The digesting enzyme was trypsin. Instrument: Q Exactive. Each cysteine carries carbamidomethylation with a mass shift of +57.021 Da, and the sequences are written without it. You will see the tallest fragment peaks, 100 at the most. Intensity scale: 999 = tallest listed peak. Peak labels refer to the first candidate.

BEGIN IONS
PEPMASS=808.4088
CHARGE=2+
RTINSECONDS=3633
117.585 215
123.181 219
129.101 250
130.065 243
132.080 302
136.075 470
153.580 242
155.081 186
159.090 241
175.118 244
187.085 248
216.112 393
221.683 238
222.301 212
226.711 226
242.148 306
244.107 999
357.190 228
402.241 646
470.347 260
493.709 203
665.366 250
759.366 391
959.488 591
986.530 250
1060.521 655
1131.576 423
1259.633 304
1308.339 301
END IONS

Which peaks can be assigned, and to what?
immonium W 159.090; y1 175.118; a2 216.112; int IQ 242.148; b2 244.107; b3 357.190; y3 402.241; y6 759.366; y8 959.488; y9 1060.521; y10 1131.576; y11 1259.633

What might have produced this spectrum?
GWIQATSINQDNIR
How sure: 0.99
Also possible: none